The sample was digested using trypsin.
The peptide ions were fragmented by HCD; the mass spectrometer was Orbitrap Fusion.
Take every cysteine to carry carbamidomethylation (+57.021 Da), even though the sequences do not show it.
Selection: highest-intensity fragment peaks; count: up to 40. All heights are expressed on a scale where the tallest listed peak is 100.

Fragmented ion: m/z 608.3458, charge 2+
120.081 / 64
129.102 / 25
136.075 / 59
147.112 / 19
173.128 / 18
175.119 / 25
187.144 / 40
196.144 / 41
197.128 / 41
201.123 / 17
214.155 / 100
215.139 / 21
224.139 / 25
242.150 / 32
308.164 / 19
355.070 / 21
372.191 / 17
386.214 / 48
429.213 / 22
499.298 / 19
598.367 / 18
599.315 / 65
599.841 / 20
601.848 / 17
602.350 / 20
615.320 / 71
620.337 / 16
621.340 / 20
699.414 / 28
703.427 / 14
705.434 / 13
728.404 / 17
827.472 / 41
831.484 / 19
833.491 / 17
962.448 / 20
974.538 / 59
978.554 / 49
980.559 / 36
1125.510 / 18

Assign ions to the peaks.
a(2) at 214.155, Imm-F at 120.081, y(9) at 974.538, y(3) at 386.214, y(8) at 827.472, b(2) at 242.150, y(6) at 699.414, b(2)-H2O at 224.139, y(1) at 175.119, b(4)-NH3 at 429.213, y(4) at 499.298, y(5) at 598.367, TV-CO internal at 173.128, b(3)-NH3 at 372.191, TV internal at 201.123

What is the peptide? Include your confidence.
QIFGATVIPNR, almost certain, 99%

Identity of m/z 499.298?
mz=499.298; ion=y(4); description=the last 4 residues (IPNR), charge 1+

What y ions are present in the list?
y1, y3, y4, y5, y6, y8 and y9.

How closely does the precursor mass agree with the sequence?
Calculated m/z 608.3459 implies an error of -0.1 ppm.